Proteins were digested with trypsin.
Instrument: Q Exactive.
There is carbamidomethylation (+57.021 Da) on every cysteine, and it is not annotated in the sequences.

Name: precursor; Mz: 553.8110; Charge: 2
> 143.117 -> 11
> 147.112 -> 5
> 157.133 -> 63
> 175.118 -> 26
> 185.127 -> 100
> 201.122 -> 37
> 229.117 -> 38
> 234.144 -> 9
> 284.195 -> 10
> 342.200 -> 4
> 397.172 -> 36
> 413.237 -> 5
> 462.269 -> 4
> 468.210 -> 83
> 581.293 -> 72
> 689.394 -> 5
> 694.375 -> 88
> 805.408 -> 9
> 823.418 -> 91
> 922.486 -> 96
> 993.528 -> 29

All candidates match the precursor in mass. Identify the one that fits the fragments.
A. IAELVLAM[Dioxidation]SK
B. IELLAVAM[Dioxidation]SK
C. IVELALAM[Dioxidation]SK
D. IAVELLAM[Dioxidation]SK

D
b and y ions matched in the spectrum: 8 for A, 5 for B, 7 for C and 12 for D.

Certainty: strong
Peaks accounted for: b2 (185.127), y8 (922.486), y7 (823.418), y6 (694.375), y4 (468.210), y5 (581.293), a2 (157.133), int. VE (229.117), int. VE-CO (201.122), y3 (397.172), y9 (993.528), b3 (284.195), y2 (234.144), y7-H2O (805.408), y1 (147.112), b4 (413.237), int. VEL (342.200)